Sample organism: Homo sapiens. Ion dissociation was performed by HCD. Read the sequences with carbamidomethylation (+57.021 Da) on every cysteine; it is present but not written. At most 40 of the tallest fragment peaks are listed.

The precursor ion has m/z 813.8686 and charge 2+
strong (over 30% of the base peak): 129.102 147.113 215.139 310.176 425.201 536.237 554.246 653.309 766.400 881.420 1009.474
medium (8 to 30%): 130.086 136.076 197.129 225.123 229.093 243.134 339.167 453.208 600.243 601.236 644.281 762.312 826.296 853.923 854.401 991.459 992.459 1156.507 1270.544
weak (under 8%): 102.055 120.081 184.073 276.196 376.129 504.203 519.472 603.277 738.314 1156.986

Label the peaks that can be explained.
[(147.113, "y1+"), (310.176, "y2+"), (425.201, "y3+"), (554.246, "y4+"), (653.309, "y5+"), (766.400, "y6+"), (881.420, "y7+"), (1009.474, "y8+"), (1156.507, "y9+"), (1270.544, "y10+"), (243.134, "b2+"), (129.102, "y1-H2O+"), (130.086, "y1-NH3+"), (536.237, "y4-H2O+"), (991.459, "y8-H2O+"), (992.459, "y8-NH3+"), (225.123, "b2-H2O+"), (339.167, "b3-H2O+"), (453.208, "b4-H2O+"), (600.243, "b5-H2O+"), (601.236, "b5-NH3+"), (102.055, "a1+"), (215.139, "a2+"), (229.093, "internal-NN"), (376.129, "internal-NNM(ox)"), (136.076, "immonium Y")]

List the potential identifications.
- ELNNM(ox)QDLVEDYK, 99%

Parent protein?
Keratin, type II cytoskeletal 2 epidermal (KRT2, P35908), residues 253 to 265.

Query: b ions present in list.
b2.

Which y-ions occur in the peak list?
y1, y2, y3, y4, y5, y6, y7, y8, y9 and y10.